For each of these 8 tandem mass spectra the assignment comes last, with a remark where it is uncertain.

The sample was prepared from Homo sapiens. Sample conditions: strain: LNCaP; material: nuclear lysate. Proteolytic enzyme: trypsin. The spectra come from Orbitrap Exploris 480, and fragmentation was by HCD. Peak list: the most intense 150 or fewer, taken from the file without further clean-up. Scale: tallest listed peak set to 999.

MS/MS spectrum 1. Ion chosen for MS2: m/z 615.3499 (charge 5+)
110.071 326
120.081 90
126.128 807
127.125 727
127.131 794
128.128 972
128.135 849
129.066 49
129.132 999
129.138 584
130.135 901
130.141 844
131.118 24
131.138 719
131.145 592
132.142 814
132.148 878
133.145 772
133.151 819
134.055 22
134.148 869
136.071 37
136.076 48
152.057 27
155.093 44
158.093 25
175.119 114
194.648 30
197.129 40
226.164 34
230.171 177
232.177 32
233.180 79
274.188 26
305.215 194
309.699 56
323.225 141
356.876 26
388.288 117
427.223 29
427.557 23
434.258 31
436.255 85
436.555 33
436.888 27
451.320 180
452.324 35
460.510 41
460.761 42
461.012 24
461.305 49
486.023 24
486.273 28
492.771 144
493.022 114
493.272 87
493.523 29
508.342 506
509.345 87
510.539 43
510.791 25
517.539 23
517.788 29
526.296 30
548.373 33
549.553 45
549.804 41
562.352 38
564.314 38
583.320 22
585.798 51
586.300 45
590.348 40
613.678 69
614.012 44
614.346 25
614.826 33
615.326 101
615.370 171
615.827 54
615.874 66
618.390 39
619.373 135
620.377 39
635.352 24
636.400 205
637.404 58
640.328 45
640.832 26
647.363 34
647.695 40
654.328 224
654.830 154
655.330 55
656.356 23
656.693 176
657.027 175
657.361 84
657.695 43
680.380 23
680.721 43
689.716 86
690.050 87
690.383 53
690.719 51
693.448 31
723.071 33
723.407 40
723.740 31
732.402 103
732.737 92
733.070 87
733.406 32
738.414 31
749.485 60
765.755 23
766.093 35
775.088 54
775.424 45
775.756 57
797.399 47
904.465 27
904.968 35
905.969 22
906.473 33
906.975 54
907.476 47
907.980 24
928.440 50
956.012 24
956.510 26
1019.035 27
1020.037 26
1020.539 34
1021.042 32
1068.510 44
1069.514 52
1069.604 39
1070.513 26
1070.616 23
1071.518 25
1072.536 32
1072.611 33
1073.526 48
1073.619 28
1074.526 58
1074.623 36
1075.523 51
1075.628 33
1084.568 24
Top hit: (tmtpro)-MQASYREHVK(tmtpro)EVQQLQGK(tmtpro) isolated at M+1
Confidence: 0.95
Other possibilities: none
Peak labels: H immonium at 110.071 | tag reporter at 126.128 | tag reporter at 127.125 | tag reporter at 127.131 | tag reporter at 128.128 | tag reporter at 128.135 | tag reporter at 129.132 | tag reporter at 129.138 | tag reporter at 130.135 | tag reporter at 130.141 | tag reporter at 131.138 | tag reporter at 131.145 | tag reporter at 132.142 | tag reporter at 132.148 | tag reporter at 133.145 | tag reporter at 133.151 | tag reporter at 134.148 | Y immonium at 136.076 | y1^2 at 226.164 | intact tag at 305.215 | b1 at 436.255 | b8^3 at 436.555 | b8^3 isotope at 436.888 | y1 at 451.320 | y1 isotope at 452.324 | y2 at 508.342 | y2 isotope at 509.345 | K(tmtpro)E internal at 562.352 | b2 at 564.314 | b7^2 at 585.798 | b7^2 isotope at 586.300 | b10^3 at 613.678 | b10^3 isotope at 614.012 | b10^3 2nd isotope at 614.346 | y3-H2O at 618.390 | y3-NH3 at 619.373 | y3-NH3 isotope at 620.377 | b3 at 635.352 | y3 at 636.400 | y3 isotope at 637.404 | b8^2 at 654.328 | b8^2 isotope at 654.830 | b8^2 2nd isotope at 655.330 | b11^3 at 656.693 | b11^3 isotope at 657.027 | b11^3 2nd isotope at 657.361 | b11^3 3rd isotope at 657.695 | b12^3 at 689.716 | b12^3 isotope at 690.050 | b12^3 2nd isotope at 690.383 | b12^3 3rd isotope at 690.719 | b13^3 at 732.402 | b13^3 isotope at 732.737 | b13^3 2nd isotope at 733.070 | b13^3 3rd isotope at 733.406 | y4 at 749.485 | b14^3 at 775.088 | b14^3 isotope at 775.424 | b14^3 2nd isotope at 775.756

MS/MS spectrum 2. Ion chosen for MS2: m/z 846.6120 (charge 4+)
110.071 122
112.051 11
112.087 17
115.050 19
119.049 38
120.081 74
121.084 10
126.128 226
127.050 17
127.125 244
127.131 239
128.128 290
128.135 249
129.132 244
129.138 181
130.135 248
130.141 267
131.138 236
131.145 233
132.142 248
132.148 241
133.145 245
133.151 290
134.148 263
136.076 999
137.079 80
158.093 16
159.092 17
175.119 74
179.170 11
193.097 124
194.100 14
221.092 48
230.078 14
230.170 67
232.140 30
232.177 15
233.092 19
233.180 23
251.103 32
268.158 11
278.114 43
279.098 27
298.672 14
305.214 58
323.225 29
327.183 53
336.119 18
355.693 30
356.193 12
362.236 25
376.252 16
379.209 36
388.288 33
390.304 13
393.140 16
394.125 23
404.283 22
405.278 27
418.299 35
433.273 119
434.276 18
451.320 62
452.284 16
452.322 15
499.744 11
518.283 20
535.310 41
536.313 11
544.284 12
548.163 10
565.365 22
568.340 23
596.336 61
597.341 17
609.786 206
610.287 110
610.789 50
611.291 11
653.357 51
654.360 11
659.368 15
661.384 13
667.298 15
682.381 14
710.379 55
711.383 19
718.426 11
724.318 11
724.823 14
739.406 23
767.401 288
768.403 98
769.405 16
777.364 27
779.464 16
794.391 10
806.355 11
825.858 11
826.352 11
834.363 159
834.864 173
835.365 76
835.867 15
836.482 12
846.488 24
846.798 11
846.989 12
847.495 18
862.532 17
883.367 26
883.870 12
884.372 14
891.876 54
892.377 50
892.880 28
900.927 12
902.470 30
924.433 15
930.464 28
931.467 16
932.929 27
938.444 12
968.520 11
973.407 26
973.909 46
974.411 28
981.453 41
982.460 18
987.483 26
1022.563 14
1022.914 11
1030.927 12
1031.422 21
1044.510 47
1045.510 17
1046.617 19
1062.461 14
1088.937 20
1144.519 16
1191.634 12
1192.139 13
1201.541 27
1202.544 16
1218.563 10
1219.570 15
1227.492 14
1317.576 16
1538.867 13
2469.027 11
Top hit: (tmtpro)-GAYGGGYGGYDDYN(deam)GYNDGYGFGSDRFGR isolated at M+1
Confidence: 0.90
Other possibilities: none
Peak labels: R-NH3 immonium at 112.087 | GG internal at 115.050 | F immonium at 120.081 | F immonium isotope at 121.084 | tag reporter at 126.128 | tag reporter at 127.125 | tag reporter at 127.131 | tag reporter at 128.128 | tag reporter at 128.135 | tag reporter at 129.132 | tag reporter at 129.138 | tag reporter at 130.135 | tag reporter at 130.141 | tag reporter at 131.138 | tag reporter at 131.145 | tag reporter at 132.142 | tag reporter at 132.148 | tag reporter at 133.145 | tag reporter at 133.151 | tag reporter at 134.148 | Y immonium at 136.076 | Y immonium isotope at 137.079 | y1-NH3 at 158.093 | y1 at 175.119 | YG-CO internal at 193.097 | YG-CO internal isotope at 194.100 | YG internal at 221.092 | ND internal at 230.078 | y2 at 232.140 | YD-CO internal at 251.103 | y4^2 at 268.158 | YN internal at 278.114 | YD internal at 279.098 | intact tag at 305.214 | GYD internal at 336.119 | b1 at 362.236 | y3 at 379.209 | YND internal at 393.140 | YDD internal at 394.125 | a2 at 405.278 | b2 at 433.273 | b2 isotope at 434.276 | y9^2 at 499.744 | y4-NH3 at 518.283 | y4 at 535.310 | y4 isotope at 536.313 | a3 at 568.340 | b3 at 596.336 | b3 isotope at 597.341 | y11^2 at 609.786 | y11^2 isotope at 610.287 | y11^2 2nd isotope at 610.789 | y11^2 3rd isotope at 611.291 | b4 at 653.357 | b4 isotope at 654.360 | y12^2 at 667.298 | a5 at 682.381 | b5 at 710.379 | b5 isotope at 711.383 | y13^2 at 724.318 | y13^2 isotope at 724.823 | a6 at 739.406 | b6 at 767.401 | b6 isotope at 768.403 | b6 2nd isotope at 769.405 | y7-NH3 at 777.364 | y7 at 794.391 | y15^2 at 834.363 | y15^2 isotope at 834.864 | y15^2 2nd isotope at 835.365 | y15^2 3rd isotope at 835.867 | y16-NH3^2 at 883.367 | y16-NH3^2 isotope at 883.870 | y16-NH3^2 2nd isotope at 884.372 | y16^2 at 891.876 | y16^2 isotope at 892.377 | y16^2 2nd isotope at 892.880 | a7 at 902.470 | y8-NH3 at 924.433 | b7 at 930.464 | b7 isotope at 931.467 | y17^2 at 973.407 | y17^2 isotope at 973.909 | y17^2 2nd isotope at 974.411 | y9-NH3 at 981.453 | y9-NH3 isotope at 982.460 | b8 at 987.483 | y18^2 at 1030.927 | y18^2 isotope at 1031.422 | b9 at 1044.510 | b9 isotope at 1045.510 | y10-NH3 at 1144.519 | y11-NH3 at 1201.541 | y11-NH3 isotope at 1202.544 | y11 at 1218.563 | y11 isotope at 1219.570

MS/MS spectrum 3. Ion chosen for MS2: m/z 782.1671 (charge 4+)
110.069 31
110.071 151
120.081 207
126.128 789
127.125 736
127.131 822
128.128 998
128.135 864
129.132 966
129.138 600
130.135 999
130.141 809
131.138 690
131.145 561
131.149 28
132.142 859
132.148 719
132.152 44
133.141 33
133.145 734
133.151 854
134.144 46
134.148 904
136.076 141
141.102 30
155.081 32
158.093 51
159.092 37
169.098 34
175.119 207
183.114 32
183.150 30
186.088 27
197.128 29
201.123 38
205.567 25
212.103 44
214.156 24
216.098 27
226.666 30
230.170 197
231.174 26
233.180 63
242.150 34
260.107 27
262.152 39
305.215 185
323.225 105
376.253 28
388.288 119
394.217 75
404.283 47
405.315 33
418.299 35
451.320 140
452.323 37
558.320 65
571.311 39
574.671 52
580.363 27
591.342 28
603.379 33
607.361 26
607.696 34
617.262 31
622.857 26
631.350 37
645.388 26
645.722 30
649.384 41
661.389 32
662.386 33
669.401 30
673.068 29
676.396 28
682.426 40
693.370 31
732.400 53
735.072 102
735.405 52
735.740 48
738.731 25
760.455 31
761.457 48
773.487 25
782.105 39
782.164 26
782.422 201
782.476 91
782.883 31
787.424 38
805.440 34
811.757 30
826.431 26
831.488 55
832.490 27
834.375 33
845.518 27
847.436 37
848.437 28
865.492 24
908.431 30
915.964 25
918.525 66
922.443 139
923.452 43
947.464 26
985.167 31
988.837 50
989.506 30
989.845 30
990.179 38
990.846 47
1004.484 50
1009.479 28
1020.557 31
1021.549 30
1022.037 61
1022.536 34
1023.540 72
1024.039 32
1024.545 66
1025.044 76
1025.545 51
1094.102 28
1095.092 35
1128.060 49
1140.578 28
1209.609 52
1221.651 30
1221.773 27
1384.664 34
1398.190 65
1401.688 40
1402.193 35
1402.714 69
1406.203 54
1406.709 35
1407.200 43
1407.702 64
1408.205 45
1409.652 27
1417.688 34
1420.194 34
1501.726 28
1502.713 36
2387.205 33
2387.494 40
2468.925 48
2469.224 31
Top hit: (tmtpro)-SVSDNDIRK(tmtpro)YEMFAQTLQQSR isolated at M+1
Confidence: 0.70
Other possibilities: none
Peak labels: F immonium at 120.081 | tag reporter at 126.128 | tag reporter at 127.125 | tag reporter at 127.131 | tag reporter at 128.128 | tag reporter at 128.135 | tag reporter at 129.132 | tag reporter at 129.138 | tag reporter at 130.135 | tag reporter at 130.141 | tag reporter at 131.138 | tag reporter at 131.145 | tag reporter at 131.149 | tag reporter at 132.142 | tag reporter at 132.148 | tag reporter at 132.152 | tag reporter at 133.141 | tag reporter at 133.145 | tag reporter at 133.151 | tag reporter at 134.144 | tag reporter at 134.148 | Y immonium at 136.076 | y1-NH3 at 158.093 | y1 at 175.119 | y2 at 262.152 | intact tag at 305.215 | y5 at 631.350 | b4 at 693.370 | y6 at 732.400 | y15^3 at 735.072 | y15^3 isotope at 735.405 | y15^3 2nd isotope at 735.740 | b6 at 922.443 | b6 isotope at 923.452 | y10 at 1209.609 | y12 at 1501.726

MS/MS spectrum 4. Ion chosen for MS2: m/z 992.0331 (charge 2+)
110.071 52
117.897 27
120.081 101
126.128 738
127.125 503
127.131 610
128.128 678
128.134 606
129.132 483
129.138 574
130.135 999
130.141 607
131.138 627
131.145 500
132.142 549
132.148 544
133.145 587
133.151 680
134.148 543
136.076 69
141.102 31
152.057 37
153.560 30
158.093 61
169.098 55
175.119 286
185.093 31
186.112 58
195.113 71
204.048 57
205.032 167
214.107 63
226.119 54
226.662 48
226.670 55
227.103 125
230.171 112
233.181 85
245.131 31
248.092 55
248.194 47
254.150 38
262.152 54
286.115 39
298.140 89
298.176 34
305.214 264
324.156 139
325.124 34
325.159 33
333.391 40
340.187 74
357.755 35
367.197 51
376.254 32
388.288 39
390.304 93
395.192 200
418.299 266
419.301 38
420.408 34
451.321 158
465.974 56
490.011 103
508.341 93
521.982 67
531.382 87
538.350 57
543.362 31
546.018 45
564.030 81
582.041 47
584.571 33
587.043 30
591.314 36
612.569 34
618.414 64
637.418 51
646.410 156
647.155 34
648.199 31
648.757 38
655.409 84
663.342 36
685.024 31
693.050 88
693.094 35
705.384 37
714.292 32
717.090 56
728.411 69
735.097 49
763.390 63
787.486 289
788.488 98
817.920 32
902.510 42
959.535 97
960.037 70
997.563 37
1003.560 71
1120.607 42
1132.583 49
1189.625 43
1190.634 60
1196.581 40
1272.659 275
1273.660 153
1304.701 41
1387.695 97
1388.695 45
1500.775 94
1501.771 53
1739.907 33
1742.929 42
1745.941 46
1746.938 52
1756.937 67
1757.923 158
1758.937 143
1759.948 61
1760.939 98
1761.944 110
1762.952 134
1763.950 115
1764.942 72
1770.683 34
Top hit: (tmtpro)-LLDM(ox)GETDLMLAALR isolated at M+1
Confidence: 0.99
Other possibilities: none
Peak labels: tag reporter at 126.128 | tag reporter at 127.125 | tag reporter at 127.131 | tag reporter at 128.128 | tag reporter at 128.134 | tag reporter at 129.132 | tag reporter at 129.138 | tag reporter at 130.135 | tag reporter at 130.141 | tag reporter at 131.138 | tag reporter at 131.145 | tag reporter at 132.142 | tag reporter at 132.148 | tag reporter at 133.145 | tag reporter at 133.151 | tag reporter at 134.148 | y1-NH3 at 158.093 | y1 at 175.119 | intact tag at 305.214 | a1 at 390.304 | b1 at 418.299 | b1 isotope at 419.301 | b2 at 531.382 | y5 at 543.362 | a3 at 618.414 | b3 at 646.410 | y7 at 787.486 | y7 isotope at 788.488 | y8 at 902.510 | prec-CH4SO^2 at 959.535 | prec-CH4SO^2 isotope at 960.037 | y9 at 1003.560 | y11 at 1189.625 | y11 isotope at 1190.634 | y12-CH4SO at 1272.659 | y12-CH4SO isotope at 1273.660 | y13-CH4SO at 1387.695 | y13-CH4SO isotope at 1388.695 | y14-CH4SO at 1500.775 | y14-CH4SO isotope at 1501.771

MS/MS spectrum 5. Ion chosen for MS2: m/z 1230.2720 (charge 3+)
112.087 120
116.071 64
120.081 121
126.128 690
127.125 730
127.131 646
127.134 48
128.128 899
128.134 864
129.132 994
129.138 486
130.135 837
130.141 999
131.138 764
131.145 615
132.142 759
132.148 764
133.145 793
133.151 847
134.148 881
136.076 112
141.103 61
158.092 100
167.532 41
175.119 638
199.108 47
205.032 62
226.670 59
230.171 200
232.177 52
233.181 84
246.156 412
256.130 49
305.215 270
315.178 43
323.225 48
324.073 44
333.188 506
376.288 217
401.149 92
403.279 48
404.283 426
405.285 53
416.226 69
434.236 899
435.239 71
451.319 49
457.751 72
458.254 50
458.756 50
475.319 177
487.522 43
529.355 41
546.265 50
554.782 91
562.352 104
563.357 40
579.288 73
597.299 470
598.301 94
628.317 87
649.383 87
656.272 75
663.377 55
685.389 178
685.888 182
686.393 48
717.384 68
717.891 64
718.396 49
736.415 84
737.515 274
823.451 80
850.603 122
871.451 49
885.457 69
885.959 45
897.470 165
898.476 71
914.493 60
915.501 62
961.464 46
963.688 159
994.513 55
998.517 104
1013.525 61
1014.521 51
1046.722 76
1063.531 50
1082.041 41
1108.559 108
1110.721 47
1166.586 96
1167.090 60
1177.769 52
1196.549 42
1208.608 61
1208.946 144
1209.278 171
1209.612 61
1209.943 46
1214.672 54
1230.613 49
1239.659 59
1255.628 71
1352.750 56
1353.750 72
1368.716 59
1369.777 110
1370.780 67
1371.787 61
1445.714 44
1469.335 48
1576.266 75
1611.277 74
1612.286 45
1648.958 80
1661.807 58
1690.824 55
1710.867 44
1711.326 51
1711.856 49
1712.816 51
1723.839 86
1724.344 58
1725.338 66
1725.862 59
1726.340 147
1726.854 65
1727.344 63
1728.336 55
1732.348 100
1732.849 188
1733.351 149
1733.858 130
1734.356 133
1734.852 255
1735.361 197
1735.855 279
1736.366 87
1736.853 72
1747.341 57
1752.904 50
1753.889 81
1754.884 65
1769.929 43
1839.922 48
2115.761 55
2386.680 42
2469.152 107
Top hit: (tmtpro)-VASSSSGNNFLSGSPASPMGDILQTPQFQM(ox)RR isolated at M+1
Confidence: 0.80
Other possibilities: (tmtpro)-VASSSSGNNFLSGSPASPM(ox)GDILQTPQFQMRR isolated at M+1, 0.05
The site of the modification is ambiguous.
Peak labels for the leading candidate: R-NH3 immonium at 112.087 | F immonium at 120.081 | tag reporter at 126.128 | tag reporter at 127.125 | tag reporter at 127.131 | tag reporter at 127.134 | tag reporter at 128.128 | tag reporter at 128.134 | tag reporter at 129.132 | tag reporter at 129.138 | tag reporter at 130.135 | tag reporter at 130.141 | tag reporter at 131.138 | tag reporter at 131.145 | tag reporter at 132.142 | tag reporter at 132.148 | tag reporter at 133.145 | tag reporter at 133.151 | tag reporter at 134.148 | y1-NH3 at 158.092 | y1 at 175.119 | SPA internal at 256.130 | intact tag at 305.215 | a1 at 376.288 | PMGD internal at 401.149 | b1 at 404.283 | b1 isotope at 405.285 | b2 at 475.319 | b3 at 562.352 | b3 isotope at 563.357 | b4 at 649.383 | y11-CH4SO^2 at 685.389 | y11-CH4SO^2 isotope at 685.888 | y11-CH4SO^2 2nd isotope at 686.393 | y11^2 at 717.384 | y11^2 isotope at 717.891 | y11^2 2nd isotope at 718.396 | b5 at 736.415 | b6 at 823.451 | y7-CH4SO at 914.493 | y7-CH4SO isotope at 915.501 | y7-NH3 at 961.464 | b8 at 994.513 | b9 at 1108.559 | y22-NH3^2 at 1208.608 | b10 at 1255.628 | b11 at 1368.716 | y11-CH4SO at 1369.777 | y11-CH4SO isotope at 1370.780 | y11-CH4SO 2nd isotope at 1371.787

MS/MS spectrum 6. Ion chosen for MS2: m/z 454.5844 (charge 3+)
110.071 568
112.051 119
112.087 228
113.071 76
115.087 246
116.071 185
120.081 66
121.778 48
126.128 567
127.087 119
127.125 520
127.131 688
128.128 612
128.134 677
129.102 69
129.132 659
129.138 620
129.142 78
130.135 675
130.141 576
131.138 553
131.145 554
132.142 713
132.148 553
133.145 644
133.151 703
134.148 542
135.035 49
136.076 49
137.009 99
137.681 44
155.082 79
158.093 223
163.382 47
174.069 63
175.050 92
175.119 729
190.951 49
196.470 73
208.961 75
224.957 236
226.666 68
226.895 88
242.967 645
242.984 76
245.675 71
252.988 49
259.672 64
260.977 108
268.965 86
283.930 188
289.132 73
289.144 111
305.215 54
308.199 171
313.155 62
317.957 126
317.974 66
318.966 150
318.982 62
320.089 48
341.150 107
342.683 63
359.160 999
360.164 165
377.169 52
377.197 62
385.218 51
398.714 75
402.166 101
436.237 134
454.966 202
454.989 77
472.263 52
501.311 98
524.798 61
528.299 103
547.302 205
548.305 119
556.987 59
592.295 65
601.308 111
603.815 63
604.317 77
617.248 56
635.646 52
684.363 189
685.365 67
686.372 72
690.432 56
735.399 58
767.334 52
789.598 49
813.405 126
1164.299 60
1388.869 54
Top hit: (tmtpro)-SREHGIAMR isolated at M+1
Confidence: 0.99
Other possibilities: none
Peak labels: H immonium at 110.071 | R-NH3 immonium at 112.087 | tag reporter at 126.128 | tag reporter at 127.125 | tag reporter at 127.131 | tag reporter at 128.128 | tag reporter at 128.134 | tag reporter at 129.132 | tag reporter at 129.138 | tag reporter at 129.142 | tag reporter at 130.135 | tag reporter at 130.141 | tag reporter at 131.138 | tag reporter at 131.145 | tag reporter at 132.142 | tag reporter at 132.148 | tag reporter at 133.145 | tag reporter at 133.151 | tag reporter at 134.148 | y1-NH3 at 158.093 | y1 at 175.119 | y2-NH3 at 289.132 | intact tag at 305.215 | y6^2 at 342.683 | y3 at 377.197 | b5^2 at 436.237 | b7^2 at 528.299 | y5 at 547.302 | y5 isotope at 548.305 | y6 at 684.363 | y6 isotope at 685.365 | y7 at 813.405

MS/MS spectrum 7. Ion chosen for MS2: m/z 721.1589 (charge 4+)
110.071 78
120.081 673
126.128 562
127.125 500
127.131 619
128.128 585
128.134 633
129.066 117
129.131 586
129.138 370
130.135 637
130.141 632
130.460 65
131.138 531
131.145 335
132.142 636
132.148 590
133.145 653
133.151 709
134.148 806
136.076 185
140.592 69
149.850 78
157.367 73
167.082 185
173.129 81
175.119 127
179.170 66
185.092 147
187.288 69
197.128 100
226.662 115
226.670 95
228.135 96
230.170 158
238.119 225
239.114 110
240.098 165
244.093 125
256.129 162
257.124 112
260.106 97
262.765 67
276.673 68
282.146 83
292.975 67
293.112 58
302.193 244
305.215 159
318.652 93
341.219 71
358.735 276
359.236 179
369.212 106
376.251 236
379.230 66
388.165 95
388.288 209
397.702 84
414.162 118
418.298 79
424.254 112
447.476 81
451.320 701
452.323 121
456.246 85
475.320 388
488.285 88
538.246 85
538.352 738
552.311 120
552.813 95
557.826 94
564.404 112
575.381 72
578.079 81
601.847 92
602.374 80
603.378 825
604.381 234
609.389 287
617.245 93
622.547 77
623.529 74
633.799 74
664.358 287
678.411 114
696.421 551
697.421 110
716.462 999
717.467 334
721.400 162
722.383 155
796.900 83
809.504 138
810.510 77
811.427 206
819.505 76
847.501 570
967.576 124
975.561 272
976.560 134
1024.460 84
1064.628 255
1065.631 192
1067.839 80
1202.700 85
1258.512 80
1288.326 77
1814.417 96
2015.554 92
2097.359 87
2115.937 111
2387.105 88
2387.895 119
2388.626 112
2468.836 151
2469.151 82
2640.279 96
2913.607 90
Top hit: (tmtpro)-AVQLMQQVASNGATLPSALSASK(tmtpro) isolated at M+1
Confidence: 0.75
Other possibilities: (tmtpro)-AVQLMQQVASN(deam)GATLPSALSASK(tmtpro), 0.20
The 1 Da shift has two readings: isotope or deamidation.
Peak labels for the leading candidate: tag reporter at 126.128 | tag reporter at 127.125 | tag reporter at 127.131 | tag reporter at 128.128 | tag reporter at 128.134 | GA internal at 129.066 | tag reporter at 129.131 | tag reporter at 129.138 | tag reporter at 130.135 | tag reporter at 130.141 | tag reporter at 131.138 | tag reporter at 131.145 | tag reporter at 132.142 | tag reporter at 132.148 | tag reporter at 133.145 | tag reporter at 133.151 | tag reporter at 134.148 | PS-H2O internal at 167.082 | PS internal at 185.092 | VQ internal at 228.135 | PSA-H2O internal at 238.119 | PSA internal at 256.129 | QQ internal at 257.124 | MQ internal at 260.106 | intact tag at 305.215 | VQL internal at 341.219 | LPSA internal at 369.212 | b1 at 376.251 | MQQ internal at 388.165 | y1 at 451.320 | y1 isotope at 452.323 | PSALS internal at 456.246 | b2 at 475.320 | y2 at 538.352 | a3 at 575.381 | b3 at 603.378 | b3 isotope at 604.381 | y3 at 609.389 | y4-H2O at 678.411 | y4 at 696.421 | y4 isotope at 697.421 | b4 at 716.462 | b4 isotope at 717.467 | y5 at 809.504 | y5 isotope at 810.510 | a5 at 819.505 | b5 at 847.501 | y7 at 967.576 | b6 at 975.561 | b6 isotope at 976.560 | y8 at 1064.628 | y8 isotope at 1065.631

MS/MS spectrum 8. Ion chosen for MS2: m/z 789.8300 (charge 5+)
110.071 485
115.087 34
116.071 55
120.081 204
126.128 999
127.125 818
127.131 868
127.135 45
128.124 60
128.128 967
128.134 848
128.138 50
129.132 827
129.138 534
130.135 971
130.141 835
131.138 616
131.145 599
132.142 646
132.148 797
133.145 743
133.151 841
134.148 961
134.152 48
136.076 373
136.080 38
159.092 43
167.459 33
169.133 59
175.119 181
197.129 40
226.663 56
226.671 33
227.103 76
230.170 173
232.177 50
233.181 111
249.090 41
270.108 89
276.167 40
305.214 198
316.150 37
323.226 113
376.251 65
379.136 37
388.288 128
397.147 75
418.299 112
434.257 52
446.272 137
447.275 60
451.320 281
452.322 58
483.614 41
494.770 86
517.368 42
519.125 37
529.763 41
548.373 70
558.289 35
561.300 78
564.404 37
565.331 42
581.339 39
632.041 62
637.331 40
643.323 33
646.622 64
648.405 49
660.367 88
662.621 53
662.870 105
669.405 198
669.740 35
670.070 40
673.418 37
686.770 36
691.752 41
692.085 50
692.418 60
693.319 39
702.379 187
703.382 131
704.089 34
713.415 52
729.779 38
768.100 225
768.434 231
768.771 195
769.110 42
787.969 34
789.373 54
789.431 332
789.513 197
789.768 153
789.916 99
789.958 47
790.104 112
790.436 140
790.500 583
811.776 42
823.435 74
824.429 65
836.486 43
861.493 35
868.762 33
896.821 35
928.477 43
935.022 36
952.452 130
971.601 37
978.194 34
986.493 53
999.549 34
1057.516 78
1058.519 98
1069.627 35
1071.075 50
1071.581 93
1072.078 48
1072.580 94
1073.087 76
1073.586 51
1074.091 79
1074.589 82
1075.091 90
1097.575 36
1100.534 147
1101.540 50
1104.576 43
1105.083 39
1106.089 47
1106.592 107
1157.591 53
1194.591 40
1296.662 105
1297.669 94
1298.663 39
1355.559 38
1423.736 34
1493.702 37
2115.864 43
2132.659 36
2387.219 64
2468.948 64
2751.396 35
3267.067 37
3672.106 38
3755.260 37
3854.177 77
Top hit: (tmtpro)-AK(tmtpro)SM(ox)K(tmtpro)FVDGLMIHSGDPVNYYVDTAVR isolated at M+3
Confidence: 0.50
Other possibilities: (tmtpro)-AK(tmtpro)SMK(tmtpro)FVDGLM(ox)IHSGDPVNYYVDTAVR isolated at M+3, 0.40
The site of the modification is ambiguous.
Peak labels for the leading candidate: H immonium at 110.071 | F immonium at 120.081 | tag reporter at 126.128 | tag reporter at 127.125 | tag reporter at 127.131 | tag reporter at 127.135 | tag reporter at 128.124 | tag reporter at 128.128 | tag reporter at 128.134 | tag reporter at 128.138 | tag reporter at 129.132 | tag reporter at 129.138 | tag reporter at 130.135 | tag reporter at 130.141 | tag reporter at 131.138 | tag reporter at 131.145 | tag reporter at 132.142 | tag reporter at 132.148 | tag reporter at 133.145 | tag reporter at 133.151 | tag reporter at 134.148 | tag reporter at 134.152 | Y immonium at 136.076 | y1 at 175.119 | GDP internal at 270.108 | intact tag at 305.214 | VDT internal at 316.150 | b1 at 376.251 | HSGD internal at 397.147 | y4 at 446.272 | y4 isotope at 447.275 | y5 at 561.300 | y6 at 660.367 | b10^3 at 669.405 | b10^3 isotope at 669.740 | b10^3 2nd isotope at 670.070 | y7 at 823.435 | y8 at 986.493 | y9 at 1100.534 | y9 isotope at 1101.540 | y11 at 1296.662 | y11 isotope at 1297.669 | y11 2nd isotope at 1298.663